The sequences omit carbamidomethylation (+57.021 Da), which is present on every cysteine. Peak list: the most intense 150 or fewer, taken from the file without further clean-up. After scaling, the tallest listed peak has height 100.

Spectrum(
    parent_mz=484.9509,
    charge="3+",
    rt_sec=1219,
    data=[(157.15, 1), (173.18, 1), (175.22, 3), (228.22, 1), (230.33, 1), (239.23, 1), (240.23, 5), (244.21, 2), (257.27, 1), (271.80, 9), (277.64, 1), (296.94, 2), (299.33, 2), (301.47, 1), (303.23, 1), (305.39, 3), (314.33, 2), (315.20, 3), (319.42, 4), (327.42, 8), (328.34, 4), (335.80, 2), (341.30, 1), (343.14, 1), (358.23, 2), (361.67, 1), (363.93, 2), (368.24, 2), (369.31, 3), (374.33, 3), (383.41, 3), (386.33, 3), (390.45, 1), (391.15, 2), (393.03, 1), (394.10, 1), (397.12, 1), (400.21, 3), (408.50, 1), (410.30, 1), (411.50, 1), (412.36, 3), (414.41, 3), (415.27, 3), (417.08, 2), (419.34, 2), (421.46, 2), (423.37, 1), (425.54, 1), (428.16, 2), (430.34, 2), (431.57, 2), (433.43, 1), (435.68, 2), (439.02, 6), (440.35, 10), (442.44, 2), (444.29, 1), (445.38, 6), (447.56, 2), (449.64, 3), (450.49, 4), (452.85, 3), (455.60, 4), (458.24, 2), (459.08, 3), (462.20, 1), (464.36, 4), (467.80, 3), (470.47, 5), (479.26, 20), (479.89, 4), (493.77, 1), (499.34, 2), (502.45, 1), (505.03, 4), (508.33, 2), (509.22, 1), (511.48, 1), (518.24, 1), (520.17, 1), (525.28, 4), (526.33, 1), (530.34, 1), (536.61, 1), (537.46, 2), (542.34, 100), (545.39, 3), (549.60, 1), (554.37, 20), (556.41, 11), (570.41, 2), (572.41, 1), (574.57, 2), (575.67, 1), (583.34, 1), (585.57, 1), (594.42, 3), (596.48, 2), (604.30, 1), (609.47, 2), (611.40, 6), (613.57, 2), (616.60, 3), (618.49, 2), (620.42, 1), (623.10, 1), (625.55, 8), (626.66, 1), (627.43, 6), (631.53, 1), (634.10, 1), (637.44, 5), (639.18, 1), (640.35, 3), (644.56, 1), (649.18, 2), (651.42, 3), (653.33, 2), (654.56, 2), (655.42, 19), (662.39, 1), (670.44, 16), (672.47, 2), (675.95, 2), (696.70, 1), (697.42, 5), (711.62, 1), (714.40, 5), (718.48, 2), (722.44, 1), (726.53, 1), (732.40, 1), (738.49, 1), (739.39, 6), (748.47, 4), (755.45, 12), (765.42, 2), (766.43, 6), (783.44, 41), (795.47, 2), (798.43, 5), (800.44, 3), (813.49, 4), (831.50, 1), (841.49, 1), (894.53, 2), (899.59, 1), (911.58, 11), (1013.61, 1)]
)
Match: RAVLNTQKPAAQR (confident)
Modifications: none; Molecular formula: C61H109N23O18; Precursor mass error: -0.8 ppm; Matched intensity: 51%; Backbone bonds with an ion: 8 of 12; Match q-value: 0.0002; Order taken from the database: R1-L4, A11-Q12
Fragment matches:
y5 542.34
b7 783.44
b5 554.37
prec-H2O^3+ 479.26
b6 655.42
y6 670.44
a7 755.45
b8 911.58
b4 440.35
y5^2+ 271.80
y6-NH3^2+ or b3 327.42
y4 445.38
y7 798.43
b6-H2O 637.44
y5-NH3 525.28
y8^2+ 450.49
y3 374.33
y1 175.22
y6^2+ 335.80
y5-NH3 isotope 526.33

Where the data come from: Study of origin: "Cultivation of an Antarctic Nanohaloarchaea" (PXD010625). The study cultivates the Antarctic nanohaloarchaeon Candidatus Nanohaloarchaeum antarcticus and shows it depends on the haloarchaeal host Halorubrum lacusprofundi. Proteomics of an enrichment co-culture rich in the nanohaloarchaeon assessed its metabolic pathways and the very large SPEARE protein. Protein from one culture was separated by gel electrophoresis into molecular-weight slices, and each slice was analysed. The sample: run type: fraction series; organism: Candidatus Nanohaloarchaeum antarcticus with Halorubrum lacusprofundi (enrichment co-culture); material: cells (whole cell protein extract); extract: SDS-PAGE gel slice, in-gel trypsin digest; fraction: gel slice below 52 kDa. Protein digestion was performed with trypsin. Spectrometer: Orbitrap Fusion Lumos. Fragment tolerance: 0.5 m/z.